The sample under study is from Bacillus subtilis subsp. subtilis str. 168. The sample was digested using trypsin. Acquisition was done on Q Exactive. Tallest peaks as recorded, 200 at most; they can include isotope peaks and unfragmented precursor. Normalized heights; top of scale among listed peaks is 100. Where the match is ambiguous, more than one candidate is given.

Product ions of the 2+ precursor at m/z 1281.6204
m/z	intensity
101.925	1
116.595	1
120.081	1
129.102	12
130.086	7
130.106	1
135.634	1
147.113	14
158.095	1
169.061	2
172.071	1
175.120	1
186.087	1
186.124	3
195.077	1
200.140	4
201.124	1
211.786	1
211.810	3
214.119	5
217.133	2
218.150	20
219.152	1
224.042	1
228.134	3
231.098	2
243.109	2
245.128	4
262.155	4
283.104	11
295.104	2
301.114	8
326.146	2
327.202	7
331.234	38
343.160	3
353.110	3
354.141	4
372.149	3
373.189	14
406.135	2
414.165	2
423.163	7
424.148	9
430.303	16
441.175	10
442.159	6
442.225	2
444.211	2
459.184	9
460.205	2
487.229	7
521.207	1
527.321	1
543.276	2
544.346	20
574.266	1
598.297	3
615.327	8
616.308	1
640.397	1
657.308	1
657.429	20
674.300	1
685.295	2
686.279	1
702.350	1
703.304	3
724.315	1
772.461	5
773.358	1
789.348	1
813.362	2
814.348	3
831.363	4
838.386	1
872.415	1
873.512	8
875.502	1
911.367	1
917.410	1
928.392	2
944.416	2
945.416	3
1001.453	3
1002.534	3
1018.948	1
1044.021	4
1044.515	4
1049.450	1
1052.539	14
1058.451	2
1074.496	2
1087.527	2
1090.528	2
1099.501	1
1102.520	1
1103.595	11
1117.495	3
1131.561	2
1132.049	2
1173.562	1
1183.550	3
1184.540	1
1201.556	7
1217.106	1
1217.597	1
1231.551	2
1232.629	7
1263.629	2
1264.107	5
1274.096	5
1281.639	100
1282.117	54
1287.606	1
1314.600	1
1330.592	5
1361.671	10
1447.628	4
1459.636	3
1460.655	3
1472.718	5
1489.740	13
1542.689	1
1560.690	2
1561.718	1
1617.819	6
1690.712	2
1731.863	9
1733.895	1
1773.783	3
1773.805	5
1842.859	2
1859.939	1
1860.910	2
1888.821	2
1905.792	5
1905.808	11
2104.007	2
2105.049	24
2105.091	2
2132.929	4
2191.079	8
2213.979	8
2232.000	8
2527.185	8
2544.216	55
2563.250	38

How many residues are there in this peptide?
23 residues in total.

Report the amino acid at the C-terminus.
K, lysine.

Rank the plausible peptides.
- EGNASPFQNKQEETETDLNVLAK	confident

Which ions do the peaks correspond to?
| m/z | ion |
|---|---|
| 147.113 | y1 |
| 218.150 | y2 |
| 331.234 | y3 |
| 430.303 | y4 |
| 544.346 | y5 |
| 657.429 | y6 |
| 772.461 | y7 |
| 873.512 | y8 |
| 1002.534 | y9 |
| 1103.595 | y10 |
| 1232.629 | y11 |
| 1361.671 | y12 |
| 1489.740 | y13 |
| 1617.819 | y14 |
| 1731.863 | y15 |
| 1859.939 | y16 |
| 1052.539 | y18++ |
| 2191.079 | y19 |
| 1131.561 | y20++ |
| 1217.106 | y22++ |
| 301.114 | b3 |
| 372.149 | b4 |
| 459.184 | b5 |
| 703.304 | b7 |
| 831.363 | b8 |
| 945.416 | b9 |
| 1201.556 | b11 |
| 1330.592 | b12 |
| 1459.636 | b13 |
| 1560.690 | b14 |
| 1905.808 | b17 |
| 2132.929 | b19 |
| 2232.000 | b20 |
| 129.102 | y1-H2O |
| 130.086 | y1-NH3 |
| 200.140 | y2-H2O |
| 201.124 | y2-NH3 |
| 527.321 | y5-NH3 |
| 640.397 | y6-NH3 |
| 1472.718 | y13-NH3 |
| 1044.021 | y18-NH3++ |
| 1087.527 | y19-NH3++ |
| 169.061 | b2-H2O |
| 283.104 | b3-H2O |
| 354.141 | b4-H2O |
| 441.175 | b5-H2O |
| 442.159 | b5-NH3 |
| 685.295 | b7-H2O |
| 686.279 | b7-NH3 |
| 813.362 | b8-H2O |
| 814.348 | b8-NH3 |
| 928.392 | b9-NH3 |
| 1183.550 | b11-H2O |
| 1542.689 | b14-H2O |
| 1773.783 | b16-NH3 |
| 944.416 | b17-H2O++ |
| 1001.453 | b18-NH3++ |
| 1058.451 | b19-NH3++ |
| 2213.979 | b20-H2O |
| 917.410 | a9 |
| 1173.562 | a11 |
| 172.071 | GN internal |
| 186.087 | NA internal |
| 186.124 | NV-CO internal |
| 214.119 | NV internal |
| 217.133 | PF-CO internal |
| 228.134 | LN internal |
| 231.098 | ET internal |
| 243.109 | QN internal |
| 245.128 | PF internal |
| 327.202 | LNV internal |
| 343.160 | DLN internal |
| 373.189 | PFQ internal |
| 444.211 | TDLN internal |
| 487.229 | PFQN internal |
| 615.327 | PFQNK internal |
| 120.081 | F immonium |
| 130.106 | y1-H2O M+1 |
| 219.152 | y2 M+1 |
| 1044.515 | y18-NH3++ M+1 |
| 1217.597 | y22++ M+1 |

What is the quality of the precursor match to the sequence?
The m/z calculates to 1281.6195, so the error is +0.7 ppm.

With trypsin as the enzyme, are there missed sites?
1 in total, after K10.

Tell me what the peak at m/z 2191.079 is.
m/z 2191.079, ion y19, the last 19 residues (SPFQNKQEETETDLNVLAK), charge 1+.